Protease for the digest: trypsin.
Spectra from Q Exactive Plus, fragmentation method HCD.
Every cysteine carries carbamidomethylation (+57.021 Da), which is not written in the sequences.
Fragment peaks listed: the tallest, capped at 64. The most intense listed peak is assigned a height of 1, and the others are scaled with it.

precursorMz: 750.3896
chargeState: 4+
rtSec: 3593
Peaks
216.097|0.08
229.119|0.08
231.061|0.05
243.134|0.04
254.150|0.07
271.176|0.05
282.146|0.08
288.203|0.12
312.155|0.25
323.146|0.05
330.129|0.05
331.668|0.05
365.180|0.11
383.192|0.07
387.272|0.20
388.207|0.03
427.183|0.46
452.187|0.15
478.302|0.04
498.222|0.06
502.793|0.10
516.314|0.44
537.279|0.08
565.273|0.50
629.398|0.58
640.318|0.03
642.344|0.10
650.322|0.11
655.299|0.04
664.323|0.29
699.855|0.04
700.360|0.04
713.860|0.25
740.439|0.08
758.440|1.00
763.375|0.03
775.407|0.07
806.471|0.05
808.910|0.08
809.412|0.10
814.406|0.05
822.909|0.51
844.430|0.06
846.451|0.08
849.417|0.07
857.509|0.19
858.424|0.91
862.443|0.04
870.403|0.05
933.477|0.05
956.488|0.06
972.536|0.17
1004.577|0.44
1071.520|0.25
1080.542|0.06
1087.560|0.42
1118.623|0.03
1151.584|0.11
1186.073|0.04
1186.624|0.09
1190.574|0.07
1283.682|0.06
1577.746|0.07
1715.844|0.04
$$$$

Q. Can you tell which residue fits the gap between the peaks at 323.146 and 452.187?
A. Delta = 129.041; match: glutamate (E) (residue mass 129.043).

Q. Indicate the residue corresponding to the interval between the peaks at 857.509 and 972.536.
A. Spacing 115.027 -> aspartate (D), residue mass 115.027.

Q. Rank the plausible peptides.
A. HGQEIPLATEGGHVAFAPVDDVEIEVLR
Estimated probability: 0.99

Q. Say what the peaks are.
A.
758.44  y6
858.42  b17++
629.40  y5
822.91  b16++
565.27  b5
427.18  internal PVDD
516.31  y4
1087.56  y9
664.32  b13++
1071.52  b21++
713.86  b14++
312.16  internal PVD
387.27  y3
857.51  y7
972.54  y8
452.19  b4
288.20  y2
642.34  y11++
1186.62  y10
537.28  a5
229.12  internal VE
846.45  b8
383.19  internal APVD
775.41  b7
1190.57  b12
849.42  b17-H2O++
1283.68  y11
956.49  b19++
330.13  internal VDD
323.15  b3
231.06  internal DD
271.18  y2-NH3
331.67  b6++
1715.84  b17
243.13  internal EI
388.21  b7++

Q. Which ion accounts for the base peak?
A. m/z 758.440 = y6; the last 6 residues (EIEVLR), charge 1+.

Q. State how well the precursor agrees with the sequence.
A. Expected m/z 750.3872; deviation +3.2 ppm.

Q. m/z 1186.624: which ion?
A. The peak at m/z 1186.624 is y10: the last 10 residues (VDDVEIEVLR), charge 1+.